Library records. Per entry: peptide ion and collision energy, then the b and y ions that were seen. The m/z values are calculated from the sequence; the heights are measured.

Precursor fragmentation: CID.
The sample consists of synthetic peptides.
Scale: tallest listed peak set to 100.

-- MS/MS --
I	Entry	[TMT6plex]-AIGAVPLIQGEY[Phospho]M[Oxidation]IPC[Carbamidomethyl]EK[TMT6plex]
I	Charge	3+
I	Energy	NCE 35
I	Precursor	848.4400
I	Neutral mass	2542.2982
Ion m/z & abundance & assignment \\
301.207 & 1 & b1 \\
376.276 & 14 & y1 \\
381.704 & 16 & y4²⁺ \\
414.291 & 3 & b2 \\
438.247 & 1 & y5²⁺ \\
471.313 & 2 & b3 \\
505.318 & 4 & y2 \\
511.764 & 2 & y6²⁺ \\
542.350 & 6 & b4 \\
633.279 & 4 & y7²⁺ \\
641.418 & 56 & b5 \\
665.349 & 6 & y3 \\
697.800 & 2 & y8²⁺ \\
726.311 & 25 & y9²⁺ \\
738.471 & 3 & b6 \\
762.402 & 100 & y4 \\
790.340 & 21 & y10²⁺ \\
851.555 & 3 & b7 \\
875.486 & 6 & y5 \\
951.951 & 18 & y13²⁺ \\
964.639 & 21 & b8 \\
1001.485 & 2 & y14²⁺ \\
1022.521 & 4 & y6 \\
1037.004 & 2 & y15²⁺ \\
1092.698 & 23 & b9 \\
1149.719 & 5 & b10 \\
1265.551 & 3 & y7 \\
1278.762 & 4 & b11 \\
1451.615 & 3 & y9 \\
1521.792 & 2 & b12 \\
1781.911 & 6 & b14 \\

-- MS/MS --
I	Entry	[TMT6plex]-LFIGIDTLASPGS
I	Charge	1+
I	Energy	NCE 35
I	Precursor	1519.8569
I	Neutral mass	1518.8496
Ion m/z & abundance & assignment \\
490.323 & 10 & b2 \\
603.407 & 15 & b3 \\
660.428 & 18 & b4 \\
773.512 & 20 & b5 \\
888.539 & 68 & b6 \\
989.587 & 33 & b7 \\
1030.542 & 2 & y11 \\
1102.671 & 47 & b8 \\
1173.708 & 79 & b9 \\
1260.740 & 100 & b10 \\
1357.793 & 1 & b11 \\
1414.814 & 6 & b12 \\

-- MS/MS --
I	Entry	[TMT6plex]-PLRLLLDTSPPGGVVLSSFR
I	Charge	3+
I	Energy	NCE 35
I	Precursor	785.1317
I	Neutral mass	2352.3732
Ion m/z & abundance & assignment \\
298.708 & 3 & b3²⁺ \\
355.250 & 1 & b4²⁺ \\
409.219 & 2 & y3 \\
411.792 & 4 & b5²⁺ \\
440.307 & 2 & b2 \\
468.334 & 6 & b6²⁺ \\
496.251 & 6 & y4 \\
509.788 & 10 & y10²⁺ \\
525.847 & 100 & b7²⁺ \\
558.314 & 68 & y11²⁺ \\
576.371 & 12 & b8²⁺ \\
596.408 & 3 & b3 \\
601.830 & 7 & y12²⁺ \\
609.336 & 9 & y5 \\
619.887 & 28 & b9²⁺ \\
668.414 & 12 & b10²⁺ \\
708.404 & 17 & y6 \\
709.492 & 9 & b4 \\
716.940 & 4 & b11²⁺ \\
745.451 & 9 & b12²⁺ \\
766.409 & 10 & y15²⁺ \\
773.961 & 10 & b13²⁺ \\
807.472 & 5 & y7 \\
822.576 & 5 & b5 \\
823.496 & 13 & b14²⁺ \\
864.494 & 8 & y8 \\
873.030 & 12 & b15²⁺ \\
879.493 & 3 & y17²⁺ \\
921.515 & 22 & y9 \\
929.572 & 6 & b16²⁺ \\
935.660 & 4 & b6 \\
957.544 & 2 & y18²⁺ \\
973.088 & 3 & b17²⁺ \\
1014.086 & 2 & y19²⁺ \\
1016.604 & 1 & b18²⁺ \\
1018.568 & 51 & y10 \\
1050.687 & 11 & b7 \\
1090.138 & 3 & b19²⁺ \\
1115.621 & 35 & y11 \\
1151.735 & 7 & b8 \\
1202.653 & 6 & y12 \\
1238.767 & 30 & b9 \\
1303.700 & 27 & y13 \\
1418.727 & 2 & y14 \\

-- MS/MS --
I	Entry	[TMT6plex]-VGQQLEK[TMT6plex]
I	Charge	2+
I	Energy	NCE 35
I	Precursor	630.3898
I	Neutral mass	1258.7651
Ion m/z & abundance & assignment \\
329.239 & 35 & b1 \\
376.276 & 57 & y1 \\
386.260 & 16 & b2 \\
437.763 & 2 & y5²⁺ \\
466.274 & 1 & y6²⁺ \\
505.318 & 28 & y2 \\
514.319 & 30 & b3 \\
618.402 & 33 & y3 \\
642.377 & 21 & b4 \\
746.461 & 24 & y4 \\
755.461 & 23 & b5 \\
874.520 & 12 & y5 \\
884.504 & 52 & b6 \\
931.541 & 100 & y6 \\

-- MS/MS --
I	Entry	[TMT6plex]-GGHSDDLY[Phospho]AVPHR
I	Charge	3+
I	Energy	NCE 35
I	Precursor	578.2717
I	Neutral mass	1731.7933
Ion m/z & abundance & assignment \\
175.119 & 5 & y1 \\
241.140 & 2 & b3²⁺ \\
284.656 & 2 & b4²⁺ \\
287.192 & 1 & b1 \\
312.178 & 2 & y2 \\
342.169 & 14 & b5²⁺ \\
344.213 & 2 & b2 \\
399.683 & 61 & b6²⁺ \\
409.231 & 78 & y3 \\
411.687 & 5 & y6²⁺ \\
456.225 & 24 & b7²⁺ \\
468.229 & 11 & y7²⁺ \\
481.272 & 11 & b3 \\
508.299 & 15 & y4 \\
525.742 & 7 & y8²⁺ \\
568.304 & 7 & b4 \\
613.258 & 100 & b9²⁺ \\
626.772 & 5 & y10²⁺ \\
662.792 & 19 & b10²⁺ \\
683.331 & 6 & b5 \\
695.301 & 2 & y11²⁺ \\
723.812 & 2 & y12²⁺ \\
779.848 & 11 & b12²⁺ \\
798.358 & 12 & b6 \\
822.366 & 18 & y6 \\
911.442 & 3 & b7 \\
935.450 & 6 & y7 \\
1050.477 & 4 & y8 \\
1324.577 & 2 & b10 \\

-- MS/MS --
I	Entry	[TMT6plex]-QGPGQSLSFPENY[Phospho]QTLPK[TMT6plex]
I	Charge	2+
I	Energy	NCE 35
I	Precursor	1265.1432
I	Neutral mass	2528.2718
Ion m/z & abundance & assignment \\
358.229 & 3 & b1 \\
376.276 & 9 & y1 \\
415.250 & 6 & b2 \\
473.328 & 100 & y2 \\
569.324 & 5 & b4 \\
586.413 & 14 & y3 \\
687.460 & 9 & y4 \\
697.383 & 20 & b5 \\
784.415 & 17 & b6 \\
815.519 & 4 & y5 \\
816.897 & 2 & y11²⁺ \\
873.439 & 1 & y12²⁺ \\
897.499 & 33 & b7 \\
916.955 & 1 & y13²⁺ \\
980.985 & 1 & y14²⁺ \\
984.531 & 38 & b8 \\
1009.495 & 2 & y15²⁺ \\
1058.022 & 3 & y16²⁺ \\
1058.548 & 7 & y6 \\
1086.532 & 12 & y17²⁺ \\
1131.600 & 87 & b9 \\
1172.591 & 15 & y7 \\
1228.652 & 7 & b10 \\
1301.634 & 8 & y8 \\
1357.695 & 15 & b11 \\
1398.687 & 76 & y9 \\
1471.738 & 8 & b12 \\
1545.755 & 17 & y10 \\
1632.787 & 26 & y11 \\
1714.768 & 7 & b13 \\
1745.871 & 8 & y12 \\
1832.903 & 7 & y13 \\
1842.826 & 9 & b14 \\
1943.874 & 6 & b15 \\
1960.962 & 1 & y14 \\

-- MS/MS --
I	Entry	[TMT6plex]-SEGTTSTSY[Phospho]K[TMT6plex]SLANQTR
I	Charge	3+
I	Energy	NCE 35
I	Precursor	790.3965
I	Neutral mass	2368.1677
Ion m/z & abundance & assignment \\
259.638 & 4 & y4²⁺ \\
276.167 & 7 & y2 \\
317.202 & 16 & b1 \\
404.225 & 13 & y3 \\
446.245 & 51 & b2 \\
503.266 & 18 & b3 \\
518.268 & 42 & y4 \\
573.843 & 16 & y8²⁺ \\
589.305 & 45 & y5 \\
604.314 & 22 & b4 \\
695.358 & 18 & y9²⁺ \\
702.389 & 26 & y6 \\
705.362 & 36 & b5 \\
738.874 & 54 & y10²⁺ \\
792.394 & 3 & b6 \\
832.914 & 45 & y12²⁺ \\
834.400 & 14 & b11²⁺ \\
883.438 & 24 & y13²⁺ \\
890.942 & 36 & b12²⁺ \\
893.441 & 16 & b7 \\
926.461 & 53 & b13²⁺ \\
933.962 & 20 & y14²⁺ \\
962.472 & 71 & y15²⁺ \\
980.473 & 13 & b8 \\
983.482 & 57 & b14²⁺ \\
1026.994 & 26 & y16²⁺ \\
1047.511 & 48 & b15²⁺ \\
1098.035 & 100 & b16²⁺ \\
1146.679 & 3 & y8 \\
1223.503 & 2 & b9 \\
1389.709 & 3 & y9 \\
1476.741 & 2 & y10 \\

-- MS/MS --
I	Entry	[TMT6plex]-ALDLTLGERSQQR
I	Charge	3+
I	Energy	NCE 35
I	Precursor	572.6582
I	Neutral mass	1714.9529
Ion m/z & abundance & assignment \\
175.119 & 3 & y1 \\
301.207 & 2 & b1 \\
303.178 & 1 & y2 \\
337.688 & 13 & y5²⁺ \\
414.291 & 4 & b2 \\
431.236 & 5 & y3 \\
487.262 & 2 & y8²⁺ \\
518.268 & 7 & y4 \\
529.318 & 56 & b3 \\
537.786 & 2 & y9²⁺ \\
594.328 & 100 & y10²⁺ \\
599.853 & 6 & b9²⁺ \\
642.402 & 9 & b4 \\
643.369 & 5 & b10²⁺ \\
651.842 & 4 & y11²⁺ \\
707.399 & 10 & b11²⁺ \\
708.384 & 8 & y12²⁺ \\
743.450 & 19 & b5 \\
771.428 & 31 & b12²⁺ \\
856.534 & 3 & b6 \\
913.556 & 1 & b7 \\
1042.598 & 3 & b8 \\